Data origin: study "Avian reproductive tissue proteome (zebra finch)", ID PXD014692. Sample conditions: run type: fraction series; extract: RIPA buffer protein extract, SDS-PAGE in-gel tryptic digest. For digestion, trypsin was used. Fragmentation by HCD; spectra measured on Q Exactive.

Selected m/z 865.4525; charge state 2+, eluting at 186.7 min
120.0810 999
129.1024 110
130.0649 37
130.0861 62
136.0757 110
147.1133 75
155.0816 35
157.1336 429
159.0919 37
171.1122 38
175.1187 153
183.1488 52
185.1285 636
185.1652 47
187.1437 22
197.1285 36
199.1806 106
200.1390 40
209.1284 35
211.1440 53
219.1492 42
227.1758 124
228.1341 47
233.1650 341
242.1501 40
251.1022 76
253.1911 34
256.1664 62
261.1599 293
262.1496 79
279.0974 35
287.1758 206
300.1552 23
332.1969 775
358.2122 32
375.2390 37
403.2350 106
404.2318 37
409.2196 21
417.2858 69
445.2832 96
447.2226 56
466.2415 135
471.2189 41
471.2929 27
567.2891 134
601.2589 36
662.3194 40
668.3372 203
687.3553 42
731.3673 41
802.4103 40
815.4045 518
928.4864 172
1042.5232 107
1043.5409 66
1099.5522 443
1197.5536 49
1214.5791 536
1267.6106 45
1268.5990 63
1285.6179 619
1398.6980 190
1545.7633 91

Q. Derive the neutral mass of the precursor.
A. Neutral mass: 1728.890 Da; formula: (m/z − 1.00728) × 2.

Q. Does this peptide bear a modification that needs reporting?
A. No modifications to list.

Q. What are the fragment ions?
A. 175.1187: y1+ | 262.1496: y2+ | 409.2196: y3+ | 466.2415: y4+ | 567.2891: y5+ | 668.3372: y6+ | 815.4045: y7+ | 928.4864: y8+ | 1042.5232: y9+ | 1099.5522: y10+ | 1214.5791: y11+ | 1285.6179: y12+ | 1398.6980: y13+ | 1545.7633: y14+ | 185.1285: b2+ | 332.1969: b3+ | 445.2832: b4+ | 802.4103: b8+ | 1197.5536: y11-NH3+ | 1267.6106: y12-H2O+ | 1268.5990: y12-NH3+ | 157.1336: a2+ | 417.2858: a4+ | 200.1390: int. NI-CO | 228.1341: int. NI | 233.1650: int. IF-CO | 261.1599: int. IF | 300.1552: int. LAD | 447.2226: int. FLAD | 120.0810: imm. F

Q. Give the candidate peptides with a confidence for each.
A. AIFLADGNIFTTGFSR
Conf.: very high